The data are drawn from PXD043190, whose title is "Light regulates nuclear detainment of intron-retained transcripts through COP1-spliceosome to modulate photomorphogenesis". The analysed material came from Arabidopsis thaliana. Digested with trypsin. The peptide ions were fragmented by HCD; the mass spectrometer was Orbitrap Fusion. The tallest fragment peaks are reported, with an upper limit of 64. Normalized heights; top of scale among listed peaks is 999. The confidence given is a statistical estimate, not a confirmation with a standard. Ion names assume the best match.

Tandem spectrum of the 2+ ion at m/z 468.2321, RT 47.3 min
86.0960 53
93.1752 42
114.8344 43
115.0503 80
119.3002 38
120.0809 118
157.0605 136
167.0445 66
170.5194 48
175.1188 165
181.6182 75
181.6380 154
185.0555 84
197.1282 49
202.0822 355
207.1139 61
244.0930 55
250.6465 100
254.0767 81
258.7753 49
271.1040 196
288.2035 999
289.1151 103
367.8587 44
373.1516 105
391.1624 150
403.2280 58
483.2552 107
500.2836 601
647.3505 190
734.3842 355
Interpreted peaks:
- 175.1188: y1
- 288.2035: y2
- 403.2280: y3
- 500.2836: y4
- 250.6465: y4 2+
- 647.3505: y5
- 734.3842: y6
- 202.0822: b2
- 289.1151: b3
- 483.2552: y4-NH3
- 185.0555: b2-NH3
- 271.1040: b3-H2O
- 86.0960: imm. L/I
- 120.0809: imm. F
Potential peptides:
  SNSFPDLR | 99%
Mods: none
Formula: C40H62N12O14
Calculated mass: 934.4508 Da
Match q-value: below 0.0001
Observed mass: 934.450 Da